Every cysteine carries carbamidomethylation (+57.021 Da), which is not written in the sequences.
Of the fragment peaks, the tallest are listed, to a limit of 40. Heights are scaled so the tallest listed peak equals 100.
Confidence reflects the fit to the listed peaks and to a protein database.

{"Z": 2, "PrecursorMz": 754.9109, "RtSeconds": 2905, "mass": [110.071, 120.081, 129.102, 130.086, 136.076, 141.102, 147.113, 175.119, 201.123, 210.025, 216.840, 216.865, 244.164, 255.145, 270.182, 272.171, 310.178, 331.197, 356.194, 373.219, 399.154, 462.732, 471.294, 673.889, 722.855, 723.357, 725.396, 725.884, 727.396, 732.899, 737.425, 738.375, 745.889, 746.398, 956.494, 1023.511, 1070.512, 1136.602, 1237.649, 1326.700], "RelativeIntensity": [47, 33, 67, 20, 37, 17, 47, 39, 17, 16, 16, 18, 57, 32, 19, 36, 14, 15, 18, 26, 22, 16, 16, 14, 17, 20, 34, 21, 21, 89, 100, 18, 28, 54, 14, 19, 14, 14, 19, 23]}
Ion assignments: 175.119 [y1 +R], 272.171 [y2 +P], 373.219 [y3 +T], 1326.700 [y11], 462.732 [b7^2], 1023.511 [b8 +V], 1136.602 [b9 +I], 1237.649 [b10 +T], 255.145 [y2-NH3], 356.194 [y3-NH3], 746.398 [parent-NH3^2]
Interpretation: [+26.0157]-RLQEENQVITPR (likely)
Observed mass: 1507.807 Da

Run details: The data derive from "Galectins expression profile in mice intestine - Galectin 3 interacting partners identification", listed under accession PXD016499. The material is from Mus musculus. Digestion was done with trypsin. Fragmentation technique: HCD.